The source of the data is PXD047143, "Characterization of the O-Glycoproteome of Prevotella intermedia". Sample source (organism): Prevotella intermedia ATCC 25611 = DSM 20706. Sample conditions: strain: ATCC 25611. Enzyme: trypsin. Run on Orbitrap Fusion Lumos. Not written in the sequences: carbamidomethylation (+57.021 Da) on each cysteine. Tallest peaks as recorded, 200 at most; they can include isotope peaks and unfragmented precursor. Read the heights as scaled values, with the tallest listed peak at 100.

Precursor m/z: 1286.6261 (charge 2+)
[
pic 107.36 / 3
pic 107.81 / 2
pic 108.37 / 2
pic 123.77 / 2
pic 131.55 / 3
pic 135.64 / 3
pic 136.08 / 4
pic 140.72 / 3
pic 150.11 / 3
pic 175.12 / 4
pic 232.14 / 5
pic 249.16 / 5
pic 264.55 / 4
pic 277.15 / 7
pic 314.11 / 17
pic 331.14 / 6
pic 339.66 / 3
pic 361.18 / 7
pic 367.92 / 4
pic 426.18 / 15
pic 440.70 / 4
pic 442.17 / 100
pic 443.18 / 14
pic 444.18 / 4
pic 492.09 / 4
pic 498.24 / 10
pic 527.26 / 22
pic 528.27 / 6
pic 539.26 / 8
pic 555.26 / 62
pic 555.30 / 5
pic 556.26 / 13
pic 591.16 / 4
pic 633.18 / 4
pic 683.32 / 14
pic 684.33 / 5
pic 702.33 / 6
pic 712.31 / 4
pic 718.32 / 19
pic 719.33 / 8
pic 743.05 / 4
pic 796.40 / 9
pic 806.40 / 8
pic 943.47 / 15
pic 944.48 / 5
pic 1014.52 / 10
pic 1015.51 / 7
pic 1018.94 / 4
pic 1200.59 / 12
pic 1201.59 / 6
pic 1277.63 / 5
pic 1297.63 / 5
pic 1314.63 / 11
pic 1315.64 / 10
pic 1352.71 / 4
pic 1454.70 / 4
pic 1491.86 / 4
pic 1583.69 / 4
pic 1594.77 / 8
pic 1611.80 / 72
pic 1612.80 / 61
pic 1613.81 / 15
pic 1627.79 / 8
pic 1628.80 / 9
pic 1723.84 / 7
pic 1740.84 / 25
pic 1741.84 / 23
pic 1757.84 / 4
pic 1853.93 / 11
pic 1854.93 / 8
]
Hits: {"QWQIYIEPSINWAFLGQHEGR": 0.90}
PTMs: none
Elemental formula: C120H170N32O32
Theoretical neutral mass: 2571.2659 Da
Error: -11.0 ppm
Bond coverage: 13 of 20
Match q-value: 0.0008
Stretches of unproven order: Q1-Y5, P8-I10, G16-Q17
Fragment ions: y1 +R = 175.12, y2 +G = 232.14, y3 +E = 361.18, y4 +H = 498.24, y6 +GQ = 683.32, y7 +L = 796.40, y8 +F = 943.47, y9 +A = 1014.52, y10 +W = 1200.59, y11 +N = 1314.63, y14 +PSI = 1611.80, y14^2 = 806.40, y15 +E = 1740.84, y16 +I = 1853.93, y14-17 = 1594.77, b3-17 = 426.18, b4-17 = 539.26, b5-17 = 702.33, prec-18^2 = 1277.63, internal IY-28 = 249.16, internal IY = 277.15, imm. Y = 136.08, y6 iso1 = 684.33, y8 iso1 = 944.48, y9 iso1 = 1015.51, y10 iso1 = 1201.59, y11 iso1 = 1315.64, y14 iso1 = 1612.80, y14 iso2 = 1613.81, y15 iso1 = 1741.84, y16 iso1 = 1854.93